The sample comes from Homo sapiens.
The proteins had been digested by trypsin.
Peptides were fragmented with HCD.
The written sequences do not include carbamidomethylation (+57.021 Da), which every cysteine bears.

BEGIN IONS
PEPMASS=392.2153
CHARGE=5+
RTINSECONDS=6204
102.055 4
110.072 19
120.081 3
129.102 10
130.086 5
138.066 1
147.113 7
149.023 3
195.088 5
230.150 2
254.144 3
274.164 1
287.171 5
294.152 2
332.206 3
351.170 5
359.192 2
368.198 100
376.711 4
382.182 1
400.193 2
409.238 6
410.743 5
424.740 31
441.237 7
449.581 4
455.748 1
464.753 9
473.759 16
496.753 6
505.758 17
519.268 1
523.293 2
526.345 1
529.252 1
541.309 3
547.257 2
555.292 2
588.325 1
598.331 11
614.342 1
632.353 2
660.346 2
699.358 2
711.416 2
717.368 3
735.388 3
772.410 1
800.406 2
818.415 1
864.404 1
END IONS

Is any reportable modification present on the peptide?
Yes, the peptide bears oxidation on M16.

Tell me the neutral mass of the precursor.
It is 1956.040 Da, since (m/z − 1.00728) × 5 gives that value.

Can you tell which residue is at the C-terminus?
K (lysine).

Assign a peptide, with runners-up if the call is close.
HGVGRIDIVENRFIGM[Oxidation]K
Conf.: 0.99
Also possible: -

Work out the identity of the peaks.
imm. E 102.055; imm. H 110.072; imm. F 120.081; y1-H2O 129.102; y1-NH3 130.086; y1 147.113; b2 195.088; y2-CH4SO 230.150; b5 2+ 254.144; y3-CH4SO 287.171; y3 351.170; b7-H2O 2+ 359.192; b7 2+ 368.198; int. ENR-H2O 382.182; int. ENR 400.193; y7-CH4SO 2+ 409.238; b8 2+ 424.740; y7 2+ 441.237; b12 3+ 449.581; y8-CH4SO 2+ 473.759; y8-H2O 2+ 496.753; y8 2+ 505.758; y9-CH4SO 2+ 523.293; y9 2+ 555.292; y15 3+ 588.325; y11-H2O 2+ 660.346; b7 735.388